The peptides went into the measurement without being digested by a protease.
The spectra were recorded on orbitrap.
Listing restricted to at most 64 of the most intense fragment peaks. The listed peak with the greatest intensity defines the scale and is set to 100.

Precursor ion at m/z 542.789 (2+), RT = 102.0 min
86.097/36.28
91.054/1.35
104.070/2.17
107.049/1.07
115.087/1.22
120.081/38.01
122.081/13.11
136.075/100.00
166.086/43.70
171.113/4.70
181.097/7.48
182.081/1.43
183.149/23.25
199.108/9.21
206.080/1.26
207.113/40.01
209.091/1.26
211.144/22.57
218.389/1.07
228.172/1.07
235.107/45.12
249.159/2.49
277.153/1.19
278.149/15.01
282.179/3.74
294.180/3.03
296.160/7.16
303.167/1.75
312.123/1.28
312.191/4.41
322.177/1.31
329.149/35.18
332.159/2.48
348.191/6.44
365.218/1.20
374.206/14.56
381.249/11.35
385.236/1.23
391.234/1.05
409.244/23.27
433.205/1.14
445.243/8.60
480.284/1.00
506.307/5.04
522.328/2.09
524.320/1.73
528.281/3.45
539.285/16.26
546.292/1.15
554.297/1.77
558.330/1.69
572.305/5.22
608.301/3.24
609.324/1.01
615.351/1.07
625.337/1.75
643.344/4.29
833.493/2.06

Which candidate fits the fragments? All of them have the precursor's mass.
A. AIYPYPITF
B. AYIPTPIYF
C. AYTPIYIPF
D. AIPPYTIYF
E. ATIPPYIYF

Candidate B.

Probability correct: 99%
Identified fragments:
86.097: imm L/I
120.081: imm F
136.075: imm Y
166.086: y1
171.113: int. PT-CO
181.097: int. PT-H2O
183.149: int. IP-CO
199.108: int. PT
207.113: a2
211.144: int. IP
235.107: b2
249.159: int. YI-CO
277.153: int. YI
278.149: int. PTP-H2O
294.180: int. IPT-H2O
296.160: int. PTP
312.191: int. IPT
329.149: y2
348.191: b3
374.206: int. YIP
409.244: int. IPTP
445.243: b4
528.281: b5-H2O
539.285: y4
546.292: b5
572.305: int. PTPIY
615.351: a6
625.337: b6-H2O
643.344: b6